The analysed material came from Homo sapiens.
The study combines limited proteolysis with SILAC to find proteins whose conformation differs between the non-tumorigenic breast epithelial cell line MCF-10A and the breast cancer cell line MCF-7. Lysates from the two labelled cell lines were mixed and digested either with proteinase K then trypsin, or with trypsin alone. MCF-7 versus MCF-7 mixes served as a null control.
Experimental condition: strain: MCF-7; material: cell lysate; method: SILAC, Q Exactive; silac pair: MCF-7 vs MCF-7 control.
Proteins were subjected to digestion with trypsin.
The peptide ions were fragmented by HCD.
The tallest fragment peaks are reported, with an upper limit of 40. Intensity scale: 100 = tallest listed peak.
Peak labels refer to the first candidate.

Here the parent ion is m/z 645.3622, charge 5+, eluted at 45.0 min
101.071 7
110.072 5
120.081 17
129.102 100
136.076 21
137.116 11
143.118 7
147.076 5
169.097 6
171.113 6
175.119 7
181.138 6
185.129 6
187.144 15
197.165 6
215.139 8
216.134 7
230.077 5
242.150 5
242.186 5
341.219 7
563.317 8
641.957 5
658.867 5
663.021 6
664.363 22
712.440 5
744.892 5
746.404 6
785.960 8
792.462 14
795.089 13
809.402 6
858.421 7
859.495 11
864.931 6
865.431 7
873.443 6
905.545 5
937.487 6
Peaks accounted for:
101.071	Q immonium
120.081	F immonium
136.076	Y immonium
143.118	int AV-CO
169.097	int PA
171.113	int AV
175.119	y1
185.129	int IA
216.134	int SK
242.150	int AVA
242.186	b2
563.317	y5
641.957	precursor-NH3(5+)
658.867	y11(2+)
663.021	y17(3+)
664.363	y6
712.440	b8
744.892	y13(2+)
792.462	y7
795.089	y21(3+)
809.402	y14(2+)
859.495	b17-NH3(2+)
864.931	y15-NH3(2+)
865.431	y15-NH3(2+) isotope
873.443	y15(2+)
905.545	y8
937.487	y16(2+)
Ranking:
* KIAVAAASKPAVEIKQEGDTFYIKTSTTVR, 0.90
PTMs: none | Bonds covered: 14 of 29 | Organism: Homo sapiens | Neutral mass: 3221.775 Da